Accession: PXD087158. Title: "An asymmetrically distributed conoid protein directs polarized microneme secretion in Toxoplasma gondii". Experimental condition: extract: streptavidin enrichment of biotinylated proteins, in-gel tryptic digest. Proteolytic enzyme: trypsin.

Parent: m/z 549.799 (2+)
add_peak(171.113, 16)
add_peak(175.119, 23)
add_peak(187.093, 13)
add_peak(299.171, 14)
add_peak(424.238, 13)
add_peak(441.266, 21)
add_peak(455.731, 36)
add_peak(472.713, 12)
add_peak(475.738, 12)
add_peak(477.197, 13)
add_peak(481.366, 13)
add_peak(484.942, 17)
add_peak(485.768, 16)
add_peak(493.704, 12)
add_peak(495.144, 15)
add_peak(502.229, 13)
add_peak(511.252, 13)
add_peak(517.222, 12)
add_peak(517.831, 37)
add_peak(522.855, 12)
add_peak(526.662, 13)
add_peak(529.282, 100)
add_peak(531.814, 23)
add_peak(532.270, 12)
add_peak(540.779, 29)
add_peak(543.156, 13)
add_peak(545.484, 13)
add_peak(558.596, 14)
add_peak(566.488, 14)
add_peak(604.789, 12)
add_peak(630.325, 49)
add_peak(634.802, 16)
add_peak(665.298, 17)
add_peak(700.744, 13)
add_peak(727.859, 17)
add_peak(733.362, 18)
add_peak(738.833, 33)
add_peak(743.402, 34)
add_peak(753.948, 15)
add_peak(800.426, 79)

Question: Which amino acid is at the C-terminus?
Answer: R, arginine.

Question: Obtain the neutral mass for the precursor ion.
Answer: Using (m/z − 1.00728) × 2, the mass is 1097.583 Da.

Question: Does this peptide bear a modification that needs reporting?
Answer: Nope.

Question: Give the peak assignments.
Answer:
| m/z | ion |
|---|---|
| 175.119 | y1+ |
| 630.325 | y5+ |
| 743.402 | y6+ |
| 800.426 | y7+ |
| 171.113 | b2+ |
| 299.171 | b3+ |

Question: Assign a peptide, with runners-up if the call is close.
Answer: LGQGLTPQER
Confidence: very high

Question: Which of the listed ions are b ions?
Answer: b2 and b3.

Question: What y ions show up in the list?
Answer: y1, y5, y6 and y7.

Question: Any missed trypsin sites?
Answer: Zero missed sites.